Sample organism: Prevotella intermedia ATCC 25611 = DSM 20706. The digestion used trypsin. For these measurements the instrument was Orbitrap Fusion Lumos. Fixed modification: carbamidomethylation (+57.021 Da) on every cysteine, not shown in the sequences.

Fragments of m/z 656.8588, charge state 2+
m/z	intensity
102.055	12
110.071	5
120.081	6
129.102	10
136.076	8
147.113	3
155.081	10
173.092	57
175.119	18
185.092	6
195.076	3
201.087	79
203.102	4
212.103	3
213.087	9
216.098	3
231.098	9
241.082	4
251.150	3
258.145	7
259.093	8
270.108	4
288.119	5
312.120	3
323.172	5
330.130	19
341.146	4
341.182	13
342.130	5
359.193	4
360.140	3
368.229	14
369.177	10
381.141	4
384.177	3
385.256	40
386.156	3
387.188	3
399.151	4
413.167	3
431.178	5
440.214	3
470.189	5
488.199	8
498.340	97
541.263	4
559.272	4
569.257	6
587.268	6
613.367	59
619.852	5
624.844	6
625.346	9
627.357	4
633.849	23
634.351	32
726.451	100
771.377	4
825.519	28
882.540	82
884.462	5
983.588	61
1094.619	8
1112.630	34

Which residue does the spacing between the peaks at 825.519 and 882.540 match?
Gap: 57.021 | Match: glycine (G) | Residue mass: 57.021

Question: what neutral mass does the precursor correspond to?
The expression (m/z − 1.00728) × 2 evaluates to 1311.703 Da.

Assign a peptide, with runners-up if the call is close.
1) AEETGVIDLPLR [99%]

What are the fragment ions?
726.451: y6+ | 498.340: y4+ | 882.540: y8+ | 201.087: b2+ | 983.588: y9+ | 613.367: y5+ | 173.092: a2+ | 385.256: y3+ | 1112.630: y10+ | 825.519: y7+ | 330.130: b3+ | 175.119: y1+ | 368.229: y3-NH3+ | 102.055: imm. E | 213.087: internal ET-H2O | 231.098: internal ET | 488.199: b5+ | 1094.619: y10-H2O+ | 259.093: internal EE | 258.145: internal TGV | 587.268: b6+ | 569.257: b6-H2O+ | 431.178: b4+ | 288.119: internal ETG | 470.189: b5-H2O+ | 342.130: internal EET-H2O | 559.272: a6+ | 270.108: internal ETG-H2O | 203.102: internal ET-CO | 241.082: internal EE-H2O | 387.188: internal ETGV | 312.120: b3-H2O+ | 360.140: internal EET | 413.167: b4-H2O+

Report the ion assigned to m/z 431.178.
m/z 431.178 is due to b4+, that is, the first 4 residues (AEET), charge 1+.

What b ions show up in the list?
b2, b3, b4, b5 and b6.

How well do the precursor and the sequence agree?
The error is -0.3 ppm, given a calculated m/z of 656.8590.